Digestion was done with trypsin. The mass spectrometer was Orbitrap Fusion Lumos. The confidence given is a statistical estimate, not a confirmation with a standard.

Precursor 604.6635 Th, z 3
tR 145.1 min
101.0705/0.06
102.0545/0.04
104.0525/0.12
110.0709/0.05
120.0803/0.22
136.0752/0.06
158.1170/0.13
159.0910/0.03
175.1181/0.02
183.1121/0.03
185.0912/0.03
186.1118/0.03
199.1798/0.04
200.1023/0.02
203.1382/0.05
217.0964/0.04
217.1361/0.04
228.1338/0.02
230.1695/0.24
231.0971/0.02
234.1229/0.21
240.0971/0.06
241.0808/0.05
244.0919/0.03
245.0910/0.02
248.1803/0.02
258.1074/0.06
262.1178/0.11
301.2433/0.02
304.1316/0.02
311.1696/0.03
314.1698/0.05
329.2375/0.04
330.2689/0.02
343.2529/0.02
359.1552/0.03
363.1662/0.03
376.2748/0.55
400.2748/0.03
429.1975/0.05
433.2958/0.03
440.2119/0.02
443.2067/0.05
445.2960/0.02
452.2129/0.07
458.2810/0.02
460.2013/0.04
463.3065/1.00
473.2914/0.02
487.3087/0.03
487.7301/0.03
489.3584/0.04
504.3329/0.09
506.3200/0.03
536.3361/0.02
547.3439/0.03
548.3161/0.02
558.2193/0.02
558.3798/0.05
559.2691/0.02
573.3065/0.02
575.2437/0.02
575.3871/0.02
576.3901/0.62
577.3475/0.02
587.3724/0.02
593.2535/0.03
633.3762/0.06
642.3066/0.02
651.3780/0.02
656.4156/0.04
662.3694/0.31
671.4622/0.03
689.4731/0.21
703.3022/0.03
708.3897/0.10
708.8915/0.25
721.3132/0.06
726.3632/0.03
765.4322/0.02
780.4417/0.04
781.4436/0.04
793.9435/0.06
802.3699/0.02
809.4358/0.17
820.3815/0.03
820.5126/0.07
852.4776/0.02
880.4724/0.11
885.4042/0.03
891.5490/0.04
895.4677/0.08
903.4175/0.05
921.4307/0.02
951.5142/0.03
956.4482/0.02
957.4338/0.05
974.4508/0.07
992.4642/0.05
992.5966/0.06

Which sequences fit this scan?
1. NFTTEQVTAMLLSK(tmt) (0.99)

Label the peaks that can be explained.
101.0705 -> imm Q | 102.0545 -> imm E | 104.0525 -> imm M | 120.0803 -> imm F | 228.1338 -> internal-QV | 230.1695 -> cleaved tag | 231.0971 -> internal-TE | 234.1229 -> a_2+ | 240.0971 -> internal-EQ-H2O | 245.0910 -> b_2-NH3+ | 258.1074 -> internal-EQ | 262.1178 -> b_2+ | 304.1316 -> internal-TAM | 359.1552 -> internal-TEQ | 363.1662 -> b_3+ | 376.2748 -> y_1+ | 445.2960 -> y_2-H2O+ | 460.2013 -> internal-TTEQ | 463.3065 -> y_2+ | 558.3798 -> y_3-H2O+ | 575.2437 -> b_5-H2O+ | 576.3901 -> y_3+ | 593.2535 -> b_5+ | 671.4622 -> y_4-H2O+ | 689.4731 -> y_4+ | 703.3022 -> b_6-H2O+ | 721.3132 -> b_6+ | 802.3699 -> b_7-H2O+ | 820.3815 -> b_7+ | 820.5126 -> y_5+ | 891.5490 -> y_6+ | 903.4175 -> b_8-H2O+ | 921.4307 -> b_8+ | 974.4508 -> b_9-H2O+ | 992.4642 -> b_9+ | 992.5966 -> y_7+